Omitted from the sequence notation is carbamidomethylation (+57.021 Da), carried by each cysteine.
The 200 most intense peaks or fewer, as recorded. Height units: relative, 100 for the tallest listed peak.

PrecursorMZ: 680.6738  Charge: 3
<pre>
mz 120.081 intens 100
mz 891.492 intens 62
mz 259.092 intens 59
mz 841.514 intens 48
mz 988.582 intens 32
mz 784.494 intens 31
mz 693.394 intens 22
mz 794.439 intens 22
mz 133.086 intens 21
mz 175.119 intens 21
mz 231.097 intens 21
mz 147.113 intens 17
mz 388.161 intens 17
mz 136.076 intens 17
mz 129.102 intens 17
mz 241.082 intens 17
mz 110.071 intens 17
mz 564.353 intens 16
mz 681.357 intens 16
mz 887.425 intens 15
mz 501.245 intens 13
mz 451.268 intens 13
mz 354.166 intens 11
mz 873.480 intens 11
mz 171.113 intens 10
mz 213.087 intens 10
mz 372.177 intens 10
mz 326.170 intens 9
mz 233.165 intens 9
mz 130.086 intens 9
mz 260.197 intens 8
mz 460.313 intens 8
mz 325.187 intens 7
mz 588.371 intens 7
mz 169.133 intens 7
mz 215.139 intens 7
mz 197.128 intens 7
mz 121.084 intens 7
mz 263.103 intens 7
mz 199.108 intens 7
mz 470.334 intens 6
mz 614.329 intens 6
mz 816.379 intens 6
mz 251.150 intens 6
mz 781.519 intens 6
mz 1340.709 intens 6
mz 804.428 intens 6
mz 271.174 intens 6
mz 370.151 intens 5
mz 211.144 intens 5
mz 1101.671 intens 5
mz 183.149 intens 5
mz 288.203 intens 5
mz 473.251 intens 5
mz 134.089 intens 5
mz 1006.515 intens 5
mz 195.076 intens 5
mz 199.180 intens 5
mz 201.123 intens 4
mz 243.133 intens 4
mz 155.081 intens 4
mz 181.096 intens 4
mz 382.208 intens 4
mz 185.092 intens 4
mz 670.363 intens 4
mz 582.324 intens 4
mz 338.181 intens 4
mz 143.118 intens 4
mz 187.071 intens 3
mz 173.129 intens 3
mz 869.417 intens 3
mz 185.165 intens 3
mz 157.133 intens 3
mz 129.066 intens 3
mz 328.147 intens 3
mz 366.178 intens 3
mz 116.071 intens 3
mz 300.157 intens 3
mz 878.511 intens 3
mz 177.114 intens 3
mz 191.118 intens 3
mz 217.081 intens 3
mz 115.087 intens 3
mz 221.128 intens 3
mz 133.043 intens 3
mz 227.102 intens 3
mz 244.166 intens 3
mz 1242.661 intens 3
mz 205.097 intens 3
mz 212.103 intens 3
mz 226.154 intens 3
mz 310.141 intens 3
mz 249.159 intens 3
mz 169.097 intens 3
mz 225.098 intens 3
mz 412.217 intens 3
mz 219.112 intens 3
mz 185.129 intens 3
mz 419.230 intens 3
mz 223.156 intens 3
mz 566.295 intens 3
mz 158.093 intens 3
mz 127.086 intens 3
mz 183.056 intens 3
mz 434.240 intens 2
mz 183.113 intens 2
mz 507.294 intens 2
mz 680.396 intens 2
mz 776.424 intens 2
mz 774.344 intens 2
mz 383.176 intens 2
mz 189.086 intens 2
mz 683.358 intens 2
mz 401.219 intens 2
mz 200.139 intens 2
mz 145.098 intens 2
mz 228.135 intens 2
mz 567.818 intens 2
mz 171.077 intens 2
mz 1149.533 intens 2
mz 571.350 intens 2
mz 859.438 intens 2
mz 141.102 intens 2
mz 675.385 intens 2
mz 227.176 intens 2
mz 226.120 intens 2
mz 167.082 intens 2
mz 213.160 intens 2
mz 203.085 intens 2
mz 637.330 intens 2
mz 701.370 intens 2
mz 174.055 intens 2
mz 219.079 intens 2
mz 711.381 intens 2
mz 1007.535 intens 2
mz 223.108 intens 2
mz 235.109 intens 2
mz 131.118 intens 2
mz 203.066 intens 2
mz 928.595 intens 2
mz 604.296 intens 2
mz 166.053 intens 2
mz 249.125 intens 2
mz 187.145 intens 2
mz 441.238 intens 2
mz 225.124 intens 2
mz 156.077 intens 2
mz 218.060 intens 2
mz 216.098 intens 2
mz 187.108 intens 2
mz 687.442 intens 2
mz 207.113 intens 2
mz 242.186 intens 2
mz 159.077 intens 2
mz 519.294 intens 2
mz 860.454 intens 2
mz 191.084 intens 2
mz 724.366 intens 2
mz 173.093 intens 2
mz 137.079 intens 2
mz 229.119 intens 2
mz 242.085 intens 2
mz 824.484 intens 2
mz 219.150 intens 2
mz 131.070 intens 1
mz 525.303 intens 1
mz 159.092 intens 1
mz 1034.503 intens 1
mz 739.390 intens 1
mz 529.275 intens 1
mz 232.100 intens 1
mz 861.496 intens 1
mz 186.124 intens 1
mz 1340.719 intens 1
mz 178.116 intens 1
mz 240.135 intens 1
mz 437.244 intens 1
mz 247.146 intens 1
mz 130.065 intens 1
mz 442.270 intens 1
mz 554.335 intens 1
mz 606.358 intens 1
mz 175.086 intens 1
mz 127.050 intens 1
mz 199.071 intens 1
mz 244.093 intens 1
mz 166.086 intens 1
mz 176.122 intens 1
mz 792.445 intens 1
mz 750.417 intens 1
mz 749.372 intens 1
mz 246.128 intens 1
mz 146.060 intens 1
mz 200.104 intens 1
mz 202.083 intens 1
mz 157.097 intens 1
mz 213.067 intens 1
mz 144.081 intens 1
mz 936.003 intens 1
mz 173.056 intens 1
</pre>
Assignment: YSHLLSDAFDPTEIYIR - 99%
Modifications: none
Formula: C94H138N22O29
Calculated monoisotopic mass: 2039.0000 Da
Matched intensity: 36%
Order taken from the database: Y1-H3, S6-A8
Peaks accounted for: 175.119 = y1 | 288.203 = y2 | 451.268 = y3 | 564.353 = y4 | 693.394 = y5 | 794.439 = y6 | 891.492 = y7 | 1006.515 = y8 | 388.161 = b3 | 501.245 = b4 | 614.329 = b5 | 887.425 = b8 | 158.093 = y1-NH3 | 271.174 = y2-NH3 | 434.240 = y3-NH3 | 675.385 = y5-H2O | 776.424 = y6-H2O | 873.480 = y7-H2O | 437.244 = y7-H2O(2+) | 370.151 = b3-H2O | 869.417 = b8-H2O | 223.108 = a2 | 473.251 = a4 | 310.141 = int PTE-H2O | 328.147 = int PTE | 338.181 = int SHL | 604.296 = int PTEIY | 110.071 = imm(H) | 120.081 = imm(F) | 136.076 = imm(Y) | 121.084 = imm(F) isotope | 137.079 = imm(Y) isotope | 176.122 = y1 isotope

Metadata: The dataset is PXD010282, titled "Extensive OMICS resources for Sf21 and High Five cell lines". The study's record names Spodoptera frugiperda and Trichoplusia ni. Sample details: strain: Sf21; material: cells; extract: tryptic peptides, high pH reversed-phase prefractionated; method: MaxQuant Andromeda peak list, HCD FTMS. Proteins were digested with trypsin. Fragments with a clear isotope pattern were recalculated as singly charged ions.